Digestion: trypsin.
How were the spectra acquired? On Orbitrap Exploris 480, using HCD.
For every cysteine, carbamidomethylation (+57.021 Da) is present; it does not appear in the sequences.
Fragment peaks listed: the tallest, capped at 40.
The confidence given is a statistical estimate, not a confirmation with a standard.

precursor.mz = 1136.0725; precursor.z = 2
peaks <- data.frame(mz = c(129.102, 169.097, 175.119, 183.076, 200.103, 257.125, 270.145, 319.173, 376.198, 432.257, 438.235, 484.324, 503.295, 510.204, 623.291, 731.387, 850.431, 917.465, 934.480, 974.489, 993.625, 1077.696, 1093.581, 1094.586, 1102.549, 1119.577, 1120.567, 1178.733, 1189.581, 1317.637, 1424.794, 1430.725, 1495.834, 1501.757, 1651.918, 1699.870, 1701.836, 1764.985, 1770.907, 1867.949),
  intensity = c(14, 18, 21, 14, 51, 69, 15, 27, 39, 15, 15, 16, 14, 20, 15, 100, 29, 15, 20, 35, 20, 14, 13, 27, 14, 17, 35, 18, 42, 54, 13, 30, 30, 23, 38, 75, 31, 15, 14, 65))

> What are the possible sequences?
AQGFPAPTAIQSQGWPMALSGR
Probability correct: 0.99

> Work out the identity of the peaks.
169.10 int(PA), 175.12 y(1), 183.08 b(2)-NH3, 200.10 b(2), 257.13 b(3), 270.15 int(APT), 319.17 y(3), 432.26 y(4), 438.24 int(PAPTA), 503.30 y(5), 731.39 y(7), 850.43 y(16)^2+, 917.47 y(8), 934.48 y(18)^2+, 974.49 y(9), 1102.55 y(10), 1189.58 y(11), 1317.64 y(12), 1430.73 y(13), 1501.76 y(14), 1699.87 y(16), 1770.91 y(17), 1867.95 y(18)

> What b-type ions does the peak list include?
b2 and b3.

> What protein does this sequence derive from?
RNA helicase (DBP2, A0ABP0BAG1, Sporothrix eucalyptigena), residues 136 to 157 (other genes whose proteins hold it: 1).